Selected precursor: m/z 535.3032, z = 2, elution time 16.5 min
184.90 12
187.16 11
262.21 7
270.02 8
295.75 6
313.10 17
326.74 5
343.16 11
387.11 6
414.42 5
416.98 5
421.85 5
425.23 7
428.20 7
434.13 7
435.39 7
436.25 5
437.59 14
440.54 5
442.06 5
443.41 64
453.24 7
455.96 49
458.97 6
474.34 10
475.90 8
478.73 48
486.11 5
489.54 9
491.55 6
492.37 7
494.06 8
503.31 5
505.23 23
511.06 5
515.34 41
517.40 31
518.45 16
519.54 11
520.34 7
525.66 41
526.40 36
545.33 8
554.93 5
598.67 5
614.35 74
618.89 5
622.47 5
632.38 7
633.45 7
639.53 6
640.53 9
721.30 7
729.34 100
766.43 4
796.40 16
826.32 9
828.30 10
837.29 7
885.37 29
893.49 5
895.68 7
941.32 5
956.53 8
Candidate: IAGVDVPRDK
Probability: 0.99
Other contenders: n/a
Modified residues: none
Elemental formula: C46H80N14O15
Precursor error: -0.9 ppm
Explained intensity: 54%
Bonds covered: 7 of 9
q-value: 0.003
Protein: Small ribosomal subunit protein uS13 (rpsM, A0A2T5IP93)
Position in protein: 4-13
Taxon: Trichococcus patagoniensis
Precursor neutral mass: 1068.592 Da
Residues the ladder does not order: P7-R8, D9-K10
Marked peaks:
184.90 12 b2
187.16 11 ?
262.21 7 y2
270.02 8 ?
295.75 6 ?
313.10 17 a4
326.74 5 ?
343.16 11 ?
387.11 6 ?
414.42 5 ?
416.98 5 ?
421.85 5 ?
425.23 7 ?
428.20 7 a5
434.13 7 ?
435.39 7 ?
436.25 5 ?
437.59 14 ?
440.54 5 ?
442.06 5 ?
443.41 64 y8++
453.24 7 ?
455.96 49 b5
458.97 6 ?
474.34 10 ?
475.90 8 ?
478.73 48 y9++
486.11 5 ?
489.54 9 ?
491.55 6 ?
492.37 7 ?
494.06 8 ?
503.31 5 ?
505.23 23 ?
511.06 5 ?
515.34 41 y4
517.40 31 ?
518.45 16 ?
519.54 11 ?
520.34 7 ?
525.66 41 ?
526.40 36 parent-H2O++
545.33 8 ?
554.93 5 ?
598.67 5 ?
614.35 74 y5
618.89 5 ?
622.47 5 ?
632.38 7 ?
633.45 7 ?
639.53 6 ?
640.53 9 ?
721.30 7 ?
729.34 100 y6
766.43 4 ?
796.40 16 ?
826.32 9 ?
828.30 10 y7
837.29 7 ?
885.37 29 y8
893.49 5 ?
895.68 7 ?
941.32 5 ?
956.53 8 y9

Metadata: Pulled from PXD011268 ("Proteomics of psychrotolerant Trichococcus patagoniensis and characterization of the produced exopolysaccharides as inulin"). The analysed material came from Trichococcus patagoniensis. Experimental condition: strain: DSM 18806T; material: cells; treatment: growth at 30 °C; extract: French press lysate, in-gel tryptic digest; fraction: gel slice d. Cleavage enzyme: trypsin. Spectra were acquired by CID fragmentation; the instrument was LTQ Orbitrap. Fragment m/z values are accurate only to about 0.5.